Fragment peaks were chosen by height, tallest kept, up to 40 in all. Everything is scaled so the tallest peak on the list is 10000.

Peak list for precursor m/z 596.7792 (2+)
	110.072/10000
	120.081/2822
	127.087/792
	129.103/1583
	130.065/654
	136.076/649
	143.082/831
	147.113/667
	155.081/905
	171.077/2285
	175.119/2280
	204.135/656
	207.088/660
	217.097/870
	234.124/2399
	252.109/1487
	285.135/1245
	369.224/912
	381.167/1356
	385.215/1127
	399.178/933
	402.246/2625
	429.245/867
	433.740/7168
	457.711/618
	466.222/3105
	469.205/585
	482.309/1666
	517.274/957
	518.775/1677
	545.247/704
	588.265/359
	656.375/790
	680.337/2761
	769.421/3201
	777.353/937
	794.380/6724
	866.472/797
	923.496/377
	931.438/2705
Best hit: NFHNYDNLR - 0.99
Modified residues: none | Matched intensity: 61% | Precursor neutral mass: 1191.544 Da | Peptide ends: one end was not made by the enzyme | Residues the ladder does not order: N1-F2, N7-L8
Assignments:
110.072 → imm H
120.081 → imm F
136.076 → imm Y
175.119 → y1
234.124 → a2
252.109 → HN internal
285.135 → FH internal
381.167 → b3-H2O
385.215 → y3-NH3
399.178 → b3
402.246 → y3
457.711 → y7-NH3++
466.222 → y7++
517.274 → y4
588.265 → precursor-NH3++
680.337 → y5
777.353 → y6-NH3
794.380 → y6
931.438 → y7

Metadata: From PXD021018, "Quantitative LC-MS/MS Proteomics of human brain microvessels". The specimen is from Homo sapiens. Proteins were digested with trypsin. Acquisition details: instrument Q Exactive HF, fragmentation HCD.